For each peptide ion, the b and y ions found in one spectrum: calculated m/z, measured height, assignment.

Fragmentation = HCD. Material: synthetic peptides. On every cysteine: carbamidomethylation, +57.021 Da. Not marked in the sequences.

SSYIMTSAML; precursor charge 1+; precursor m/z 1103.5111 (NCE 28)
451.219  100% "b4"
338.135  77% "b3"
841.376  41% "b8"
683.307  41% "b6"
582.259  41% "b5"
653.300  22% "y6"
263.142  20% "y2"

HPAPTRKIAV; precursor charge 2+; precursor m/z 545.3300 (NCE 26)
476.801  100% "y9++"
952.594  43% "y9"
235.119  39% "b2"
855.541  36% "y8"
784.504  27% "y7"
392.756  13% "y7++"
306.156  7% "b3"
486.791  7% "b9++"
428.274  5% "y8++"
451.272  5% "b8++"

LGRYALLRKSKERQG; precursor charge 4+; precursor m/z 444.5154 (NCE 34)
554.657  100% "y14+++"
551.328  15% "y9++"
607.870  10% "y10++"
489.242  8% "y4"
561.314  7% "b5"
429.607  6% "b11+++"
643.389  5% "y11++"
535.650  5% "y13+++"
724.920  5% "y12++"
360.199  4% "y3"
536.343  3% "b9++"
832.464  3% "y7"
674.398  2% "b6"
704.369  2% "y6"
327.214  2% "b3"
405.582  2% "y10+++"
494.786  2% "y8++"
617.337  2% "y5"
524.655  2% "b13+++"
416.735  1% "y7++"
579.859  1% "b10++"
429.261  1% "y11+++"
281.161  1% "b5++"
204.098  1% "y2"
171.113  1% "b2"
309.172  1% "y5++"

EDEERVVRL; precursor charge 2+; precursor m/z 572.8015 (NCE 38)
507.254  100% "b8++"
450.767  76% "y7++"
386.245  48% "y6++"
486.340  32% "y4"
321.724  23% "y5++"
387.271  22% "y3"
508.280  20% "y8++"
245.077  20% "b2"
288.203  17% "y2"
857.400  15% "b7"
659.263  12% "b5"
758.332  10% "b6"
374.119  6% "b3"
132.102  6% "y1"
503.162  1% "b4"
379.669  1% "b6++"
330.135  1% "b5++"
243.674  1% "y4++"

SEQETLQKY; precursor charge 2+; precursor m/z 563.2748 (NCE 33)
310.176  100% "y2"
217.082  87% "b2"
438.235  27% "y3"
182.081  25% "y1"
909.468  25% "y7"
345.140  24% "b3"
652.366  24% "y5"
781.409  22% "y6"
551.319  15% "y4"
474.183  9% "b4"
575.231  6% "b5"
688.315  3% "b6"
326.687  2% "y5++"
816.373  1% "b7"
1038.510  1% "y8"
276.163  1% "y4++"
472.738  1% "b8++"
391.208  1% "y6++"
519.759  1% "y8++"
944.468  1% "b8"

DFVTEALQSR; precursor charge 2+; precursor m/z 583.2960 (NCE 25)
804.421  100% "y7"
263.103  80% "b2"
703.373  32% "y6"
574.331  30% "y5"
903.489  28% "y8"
362.171  24% "b3"
503.294  18% "y4"
390.210  15% "y3"
452.248  10% "y8++"
262.151  10% "y2"
463.219  9% "b4"
663.298  5% "b6"
402.714  4% "y7++"
592.261  2% "b5"
776.383  2% "b7"
175.119  2% "y1"
525.783  1% "y9++"
352.190  1% "y6++"
991.473  1% "b9"

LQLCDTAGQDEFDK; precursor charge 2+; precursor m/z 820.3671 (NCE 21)
242.150  100% "b2"
1398.584  69% "y12"
1285.500  41% "y11"
699.796  38% "y12++"
838.358  36% "y7"
355.234  29% "b3"
1125.469  23% "y10"
909.395  19% "y8"
1010.443  17% "y9"
802.376  14% "b7"
763.825  14% "y13++"
653.278  12% "y5"
630.292  10% "b5"
409.208  9% "y3"
515.265  9% "b4"
262.140  9% "y2"
538.251  6% "y4"
731.339  6% "b6"
147.113  5% "y1"
781.336  5% "y6"
987.456  5% "b9"
643.254  3% "y11++"
1493.621  3% "b13"
1231.526  3% "b11"
1102.483  3% "b10"
1378.594  3% "b12"
859.398  2% "b8"

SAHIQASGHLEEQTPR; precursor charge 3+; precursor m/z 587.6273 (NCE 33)
296.135  100% "b3"
759.363  95% "y6"
733.373  70% "y13++"
872.447  64% "y7"
445.217  60% "b9++"
630.321  47% "y5"
676.831  41% "y12++"
612.802  31% "y11++"
501.278  25% "y4"
409.219  24% "b4"
505.257  20% "y8++"
577.283  20% "y10++"
752.369  19% "b8"
272.172  17% "y2"
566.281  16% "b11++"
801.903  14% "y14++"
501.759  12% "b10++"
537.278  12% "b5"
373.219  11% "y3"
1224.597  9% "y11"
889.427  9% "b9"
533.767  8% "y9++"
608.315  8% "b6"
1153.560  7% "y10"
1066.528  7% "y9"
630.802  7% "b12++"
159.076  6% "b2"
175.119  6% "y1"
1009.506  5% "y8"
695.347  5% "b7"
436.727  3% "y7++"
694.831  2% "b13++"
1352.655  2% "y12"
837.421  2% "y15++"
745.355  1% "b14++"
348.177  1% "b7++"
315.664  1% "y5++"

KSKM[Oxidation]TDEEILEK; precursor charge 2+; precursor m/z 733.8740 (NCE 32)
276.155  100% "y2"
147.113  99% "y1"
389.239  87% "y3"
626.310  72% "y10++"
1078.509  71% "b9"
976.483  63% "y8"
669.826  53% "y11++"
539.758  51% "b9++"
1123.519  49% "y9"
1191.593  44% "b10"
216.134  39% "b2"
965.424  38% "b8"
502.324  36% "y4"
760.409  35% "y6"
1320.635  31% "b11"
1338.646  29% "y11"
344.229  28% "b3"
483.216  27% "b8++"
875.436  26% "y7"
631.366  24% "y5"
707.339  23% "b6"
660.821  20% "b11++"
1251.614  18% "y10"